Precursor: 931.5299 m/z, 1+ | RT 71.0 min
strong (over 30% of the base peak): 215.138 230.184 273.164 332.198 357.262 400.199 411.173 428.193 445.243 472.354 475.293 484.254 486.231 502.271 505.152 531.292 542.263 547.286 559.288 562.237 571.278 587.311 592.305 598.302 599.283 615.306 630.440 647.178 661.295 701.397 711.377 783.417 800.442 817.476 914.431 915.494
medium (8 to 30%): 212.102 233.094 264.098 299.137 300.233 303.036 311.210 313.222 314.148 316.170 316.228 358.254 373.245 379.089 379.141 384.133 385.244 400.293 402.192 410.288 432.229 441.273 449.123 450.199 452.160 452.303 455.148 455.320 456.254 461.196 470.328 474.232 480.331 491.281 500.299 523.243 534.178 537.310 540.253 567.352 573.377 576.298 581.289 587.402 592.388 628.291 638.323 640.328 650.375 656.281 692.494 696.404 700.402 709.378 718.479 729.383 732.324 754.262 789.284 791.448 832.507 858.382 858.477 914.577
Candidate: NPSFLGIAL (high, 99%)
Chemical formula: C44H70N10O12 | Matched intensity: 22% | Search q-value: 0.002 | Organism: Homo sapiens
Interpreted peaks:
ion	m/z
y3	316.228
y4	373.245
y8	817.476
b2	212.102
b3	299.137
b5	559.288
b7	729.383
b8	800.442
b4-H2O	428.193
b5-NH3	542.263
b6-H2O	598.302
b6-NH3	599.283
b7-H2O	711.377
b8-NH3	783.417
a5	531.292
a7	701.397

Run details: The biological source of the sample is Homo sapiens. Islets lysed by bead beating in IGEPAL buffer; HLA-I complexes immunoprecipitated with W6/32 beads, peptides acid-eluted, 5 kDa filtered, C18 cleaned; nanoElute Aurora C18 60 min gradient on timsTOF SCP, DDA-PASEF. Sample conditions: material: pancreatic islets; clinical group: non-diabetic donor; treatment: none (untreated); extract: HLA class I-bound peptides (W6/32 immunoprecipitation). No protease step here; the peptides were measured undigested. What were the spectra measured on? timsTOF SCP.